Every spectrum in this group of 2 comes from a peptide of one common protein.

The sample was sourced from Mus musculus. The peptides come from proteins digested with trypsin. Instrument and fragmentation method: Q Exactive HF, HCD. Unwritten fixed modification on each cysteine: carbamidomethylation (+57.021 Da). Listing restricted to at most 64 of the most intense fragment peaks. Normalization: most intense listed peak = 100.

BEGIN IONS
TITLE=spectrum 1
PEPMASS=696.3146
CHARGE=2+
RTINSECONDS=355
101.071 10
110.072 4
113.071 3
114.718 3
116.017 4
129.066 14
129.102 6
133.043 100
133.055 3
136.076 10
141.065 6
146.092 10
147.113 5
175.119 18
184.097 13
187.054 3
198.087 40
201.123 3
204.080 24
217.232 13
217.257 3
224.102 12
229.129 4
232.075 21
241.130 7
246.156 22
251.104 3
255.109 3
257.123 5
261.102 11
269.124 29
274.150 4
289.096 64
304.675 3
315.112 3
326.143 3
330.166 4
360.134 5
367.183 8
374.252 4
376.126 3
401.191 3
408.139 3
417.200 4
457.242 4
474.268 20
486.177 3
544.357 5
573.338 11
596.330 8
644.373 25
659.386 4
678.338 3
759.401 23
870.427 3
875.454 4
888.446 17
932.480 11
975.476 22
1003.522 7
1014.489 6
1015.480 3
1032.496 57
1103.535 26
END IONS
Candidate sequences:
- GACAGSEDAVK[Succinyl]AR [firm, 99%]
Interpreted peaks: y1 at 175.119, y2 at 246.156, y3 at 474.268, y4 at 573.338, y5 at 644.373, y6 at 759.401, y7 at 888.446, y8 at 975.476, y9 at 1032.496, y10 at 1103.535, b2 at 129.066, b3 at 289.096, b4 at 360.134, y2-NH3 at 229.129, y3-NH3 at 457.242, y7-H2O at 870.427, y9-H2O at 1014.489, b6-H2O at 486.177, a2 at 101.071, a3 at 261.102, int(AC-CO) at 204.080, int(AC) at 232.075, int(CAGS) at 376.126, imm C(cam) at 133.043

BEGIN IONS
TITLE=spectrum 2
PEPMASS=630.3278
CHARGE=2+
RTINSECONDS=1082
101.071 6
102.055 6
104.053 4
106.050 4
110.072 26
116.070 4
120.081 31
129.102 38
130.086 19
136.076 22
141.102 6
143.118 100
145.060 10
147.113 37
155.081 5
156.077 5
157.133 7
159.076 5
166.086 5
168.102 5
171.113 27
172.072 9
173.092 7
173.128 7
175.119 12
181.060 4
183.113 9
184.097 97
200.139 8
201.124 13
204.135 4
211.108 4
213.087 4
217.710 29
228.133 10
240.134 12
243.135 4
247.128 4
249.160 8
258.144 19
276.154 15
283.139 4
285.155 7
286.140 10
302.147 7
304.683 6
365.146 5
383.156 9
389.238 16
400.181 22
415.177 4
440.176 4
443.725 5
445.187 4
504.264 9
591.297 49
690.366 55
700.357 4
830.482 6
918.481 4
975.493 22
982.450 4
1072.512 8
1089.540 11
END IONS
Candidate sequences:
- GLNGK[Succinyl]VSDLEK [firm, 99%]
Interpreted peaks: y1 at 147.113, y2 at 276.154, y3 at 389.238, y4 at 504.264, y5 at 591.297, y6 at 690.366, y7 at 918.481, y8 at 975.493, y9 at 1089.540, b2 at 171.113, b3 at 285.155, y1-H2O at 129.102, y1-NH3 at 130.086, y2-H2O at 258.144, y9-NH3 at 1072.512, a2 at 143.118, int(NG) at 172.072, int(LN-CO) at 200.139, int(LN) at 228.133, int(LE) at 243.135, int(GK[Succinyl]) at 286.140, int(NGK[Succinyl]) at 400.181, imm E at 102.055

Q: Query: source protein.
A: Spectrin alpha chain, non-erythrocytic 1 (Sptan1, P16546).